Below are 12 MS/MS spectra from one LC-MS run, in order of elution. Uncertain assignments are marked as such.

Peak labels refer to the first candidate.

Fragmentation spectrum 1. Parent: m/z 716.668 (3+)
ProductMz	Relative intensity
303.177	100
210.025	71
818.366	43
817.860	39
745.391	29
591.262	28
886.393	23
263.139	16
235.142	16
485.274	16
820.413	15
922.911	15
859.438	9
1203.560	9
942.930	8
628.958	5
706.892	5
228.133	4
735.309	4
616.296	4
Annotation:
- 303.177: y2
- 616.296: y10²⁺
- 817.860: y13²⁺
- 886.393: y14²⁺
- 591.262: y14³⁺
- 942.930: y15²⁺
- 628.958: y15³⁺
- 263.139: b2
- 922.911: b15²⁺
- 235.142: a2
- 818.366: y13²⁺ isotope
Top hit: VYLHC[Carbamidomethyl]QDAEQRSELDQR at M+1 90%
Modified residues: carbamidomethylation on C5
Molecular formula: C88H139N29O32S
Calculated mass: 2145.9862 Da
Bond coverage: 5 of 16
Neutral mass: 2146.982 Da (M+1 peak)
Residues the ladder does not order: V1-Y2, C5-D7, A8-D15, Q16-R17

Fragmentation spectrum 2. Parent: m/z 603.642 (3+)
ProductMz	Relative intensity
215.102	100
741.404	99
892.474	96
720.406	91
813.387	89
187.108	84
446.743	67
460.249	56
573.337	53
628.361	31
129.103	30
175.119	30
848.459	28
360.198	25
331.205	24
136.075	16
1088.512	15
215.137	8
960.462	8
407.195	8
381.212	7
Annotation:
- 175.119: y1
- 331.205: y3
- 460.249: y4
- 573.337: y5
- 720.406: y6
- 848.459: y7
- 813.387: b7
- 407.195: b7²⁺
- 960.462: b8
- 1088.512: b9
Top hit: AERLNNDFQFIEVGR at M+1 99%
Modified residues: none
Molecular formula: C79H122N24O25
Calculated mass: 1806.9013 Da
Bond coverage: 7 of 14
Neutral mass: 1807.904 Da (M+1 peak)
Residues the ladder does not order: A1-D7, V13-G14

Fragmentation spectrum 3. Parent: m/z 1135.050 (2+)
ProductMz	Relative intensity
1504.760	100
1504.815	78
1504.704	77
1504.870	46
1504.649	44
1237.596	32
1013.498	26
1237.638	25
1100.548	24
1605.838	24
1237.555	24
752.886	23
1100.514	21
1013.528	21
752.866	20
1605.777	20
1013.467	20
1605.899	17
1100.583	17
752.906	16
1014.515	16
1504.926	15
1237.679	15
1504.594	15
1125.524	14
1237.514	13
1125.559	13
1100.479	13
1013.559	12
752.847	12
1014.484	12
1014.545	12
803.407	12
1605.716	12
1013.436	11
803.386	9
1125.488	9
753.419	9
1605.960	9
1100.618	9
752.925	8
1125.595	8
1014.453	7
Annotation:
- 1013.528: y8
- 1100.548: y9
- 1237.596: y10
- 1504.760: y13
- 752.886: y13²⁺
- 803.407: y14²⁺
- 1013.498: y17²⁺
- 1014.453: b10-NH3
- 1237.555: b12-H2O
- 1125.559: prec-H2O²⁺
Top hit: GQGYAWTPGIHSPEQIQGWR at M+1 85%
Modified residues: none
Molecular formula: C103H146N30O29
Calculated mass: 2267.0872 Da
Bond coverage: 6 of 19
Neutral mass: 2268.085 Da (M+1 peak)
Residues the ladder does not order: G1-G3, Y4-W6, P8-I10, P13-R20

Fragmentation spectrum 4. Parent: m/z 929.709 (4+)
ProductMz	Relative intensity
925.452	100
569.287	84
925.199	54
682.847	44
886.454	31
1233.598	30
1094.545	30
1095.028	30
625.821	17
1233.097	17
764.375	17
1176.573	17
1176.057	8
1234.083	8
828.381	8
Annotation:
- 886.454: y16²⁺
- 1094.545: y20²⁺
- 1176.057: y21²⁺
- 1233.097: y22²⁺
- 569.287: b10²⁺
- 625.821: b11²⁺
- 682.847: b12²⁺
- 764.375: b13²⁺
- 925.199: prec-NH3⁴⁺
- 925.452: prec-NH3⁴⁺ isotope
- 1233.598: y22²⁺ isotope
Top hit: RTEILNASHDLNYGDMIPEEERVVTISHGGYAK at M+1 60%
Neutral mass: 3714.807 Da (M+1 peak)

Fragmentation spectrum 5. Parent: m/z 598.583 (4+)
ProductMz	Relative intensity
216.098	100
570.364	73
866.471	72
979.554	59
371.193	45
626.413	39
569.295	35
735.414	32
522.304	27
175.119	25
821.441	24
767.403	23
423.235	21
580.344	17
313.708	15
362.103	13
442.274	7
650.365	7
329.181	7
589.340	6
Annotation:
- 175.119: y1
- 423.235: y3
- 522.304: y4
- 650.365: y5
- 589.340: y10²⁺
- 821.441: b16²⁺
Top hit: DTSLRVPTGTKGTVIDVQVFTR at M+1 90%
Modified residues: none
Molecular formula: C104H176N30O34
Calculated mass: 2389.2965 Da
Bond coverage: 6 of 21
Neutral mass: 2390.303 Da (M+1 peak)
Residues the ladder does not order: D1-G12, T13-D16, F20-T21

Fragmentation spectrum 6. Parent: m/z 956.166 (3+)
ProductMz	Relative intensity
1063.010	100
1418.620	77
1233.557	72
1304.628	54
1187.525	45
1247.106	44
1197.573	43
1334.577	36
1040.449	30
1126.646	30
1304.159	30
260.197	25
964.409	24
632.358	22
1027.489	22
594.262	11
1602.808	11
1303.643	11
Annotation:
- 260.197: y2
- 1126.646: y12
- 632.358: y13²⁺
- 1602.808: b16
- 1027.489: b21²⁺
- 1063.010: b22²⁺
- 1197.573: b25²⁺
- 1247.106: b26²⁺
- 1303.643: b27²⁺
Top hit: GGSNTGLRDDAQLIGFHGDAAAPTAVLLK at M+1 90%
Modified residues: none
Molecular formula: C124H201N37O41
Calculated mass: 2864.4781 Da
Bond coverage: 7 of 28
Neutral mass: 2865.476 Da (M+1 peak)
Residues the ladder does not order: G1-F16, G18-A21, P23-A25, L28-K29

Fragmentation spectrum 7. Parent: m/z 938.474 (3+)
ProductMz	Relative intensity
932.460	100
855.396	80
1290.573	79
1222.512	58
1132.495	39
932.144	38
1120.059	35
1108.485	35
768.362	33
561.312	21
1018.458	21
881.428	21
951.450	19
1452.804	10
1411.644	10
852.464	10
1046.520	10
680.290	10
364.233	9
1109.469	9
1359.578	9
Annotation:
- 561.312: y4
- 1108.485: y9
- 1222.512: y10
- 1359.578: y11
- 680.290: y11²⁺
- 1452.804: b14
- 852.464: b16²⁺
- 932.144: prec-NH3³⁺
Top hit: GLPVDRPGLYLALSHNSAC[Carbamidomethyl]NDSWLR at M+2 60%
Neutral mass: 2812.400 Da (M+2 peak)

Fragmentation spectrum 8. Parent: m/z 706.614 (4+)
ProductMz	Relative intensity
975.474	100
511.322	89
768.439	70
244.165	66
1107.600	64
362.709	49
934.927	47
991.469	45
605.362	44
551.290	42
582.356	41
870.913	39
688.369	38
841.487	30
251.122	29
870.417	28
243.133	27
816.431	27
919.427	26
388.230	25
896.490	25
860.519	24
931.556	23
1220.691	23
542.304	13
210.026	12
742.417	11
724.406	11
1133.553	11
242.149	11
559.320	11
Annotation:
- 919.427: y9
- 870.417: y15²⁺
- 934.927: y16²⁺
- 991.469: y17²⁺
- 542.304: b5
- 742.417: b7
- 841.487: b8
- 724.406: b7-H2O
- 362.709: b7-H2O²⁺
- 870.913: y15²⁺ isotope
Top hit: RLGSQVTVIEYLDRIC[Carbamidomethyl]PGTDTETAK at M+1 90%
Modified residues: carbamidomethylation on C16
Molecular formula: C120H200N34O42S
Calculated mass: 2821.4280 Da
Bond coverage: 6 of 24
Neutral mass: 2822.427 Da (M+1 peak)
Residues the ladder does not order: R1-Q5, V6-T7, Y11-C16, P17-K25

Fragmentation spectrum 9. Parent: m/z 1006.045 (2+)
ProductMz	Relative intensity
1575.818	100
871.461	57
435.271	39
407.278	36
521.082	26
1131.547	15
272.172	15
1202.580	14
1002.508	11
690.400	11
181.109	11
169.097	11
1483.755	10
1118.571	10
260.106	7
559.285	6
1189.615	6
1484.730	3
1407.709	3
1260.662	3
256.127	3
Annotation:
- 272.172: y2
- 690.400: y6
- 1118.571: y10
- 1189.615: y11
- 1260.662: y12
- 1407.709: y13
- 1575.818: y15
- 435.271: b4
- 407.278: a4
- 169.097: internal PA
Top hit: ILAHPAFAAAELDTGFIPR at M+1 75%; alternatively IIAHPAFAAAELDTGFIPR at M+1 10%
Neutral mass: 2010.075 Da (M+1 peak)

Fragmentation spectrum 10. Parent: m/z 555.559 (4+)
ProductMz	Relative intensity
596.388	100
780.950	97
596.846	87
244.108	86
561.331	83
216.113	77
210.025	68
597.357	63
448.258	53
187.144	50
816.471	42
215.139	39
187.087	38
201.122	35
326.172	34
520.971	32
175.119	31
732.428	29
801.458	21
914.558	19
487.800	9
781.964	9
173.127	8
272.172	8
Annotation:
- 175.119: y1
- 272.172: y2
- 596.388: y5
- 487.800: y9²⁺
- 561.331: y10²⁺
- 596.846: y11²⁺
- 732.428: y14²⁺
- 780.950: y15²⁺
- 520.971: y15³⁺
- 816.471: y16²⁺
- 244.108: b2
- 216.113: a2
- 187.144: internal TI-CO
- 215.139: internal TI
Top hit: GWETIAPSAIAFGAHLPKVPR at M+1 99%
Modified residues: none
Molecular formula: C104H160N28O26
Calculated mass: 2217.2059 Da
Bond coverage: 10 of 20
Neutral mass: 2218.207 Da (M+1 peak)
Residues the ladder does not order: G1-W2, E3-I5, S8-I10, G13-L16, P17-V19

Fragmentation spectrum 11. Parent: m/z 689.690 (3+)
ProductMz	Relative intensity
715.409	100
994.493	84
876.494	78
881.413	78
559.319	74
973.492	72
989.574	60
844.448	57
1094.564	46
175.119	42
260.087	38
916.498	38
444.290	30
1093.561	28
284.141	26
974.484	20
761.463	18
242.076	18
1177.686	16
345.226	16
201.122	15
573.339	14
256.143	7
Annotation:
- 175.119: y1
- 345.226: y3
- 444.290: y4
- 559.319: y5
- 715.409: y7
- 844.448: y8
- 973.492: y9
- 881.413: b7
- 994.493: b8
- 1093.561: b9
- 1094.564: b9 isotope
Top hit: FTDRFVDLVEEGVDVAVR at M+1 99%
Modified residues: none
Molecular formula: C92H144N24O30
Calculated mass: 2065.0480 Da
Bond coverage: 9 of 17
Neutral mass: 2066.048 Da (M+1 peak)
Residues the ladder does not order: F1-D7, G12-V13, A16-V17

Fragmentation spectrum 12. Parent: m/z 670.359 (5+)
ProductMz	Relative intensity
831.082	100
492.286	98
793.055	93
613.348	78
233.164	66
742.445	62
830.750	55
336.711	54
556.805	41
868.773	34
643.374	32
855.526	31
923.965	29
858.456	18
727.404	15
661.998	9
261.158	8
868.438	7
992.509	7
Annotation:
- 336.711: y5²⁺
- 492.286: y8²⁺
- 556.805: y9²⁺
- 613.348: y10²⁺
- 727.404: y12²⁺
- 858.456: y14²⁺
- 923.965: y15²⁺
- 992.509: y16²⁺
- 661.998: y16³⁺
- 793.055: y19³⁺
- 830.750: y20³⁺
- 868.438: y21³⁺
- 643.374: b7
- 742.445: b8
- 855.526: b9
- 831.082: y20³⁺ isotope
- 868.773: y21³⁺ isotope
Top hit: VKGGVTTVLITEYHMFDEVIEPVDLRIDR at M+3 85%
Modified residues: none
Molecular formula: C150H242N38O46S
Calculated mass: 3343.7486 Da
Bond coverage: 12 of 28
Neutral mass: 3346.759 Da (M+3 peak)
Residues the ladder does not order: V1-T7, T11-Y13, F16-D17, E18-V19, P22-D24, L25-R29

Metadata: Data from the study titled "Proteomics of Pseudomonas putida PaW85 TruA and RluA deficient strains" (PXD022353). Organism: Pseudomonas putida KT2440. Sample details: strain: PaW85 (KT2440 isogenic); material: whole cells; genotype: truA deletion; medium: M9 glucose + casamino acids; time: mid-log phase. Cleavage enzyme: trypsin. Acquisition was done on LTQ Orbitrap XL.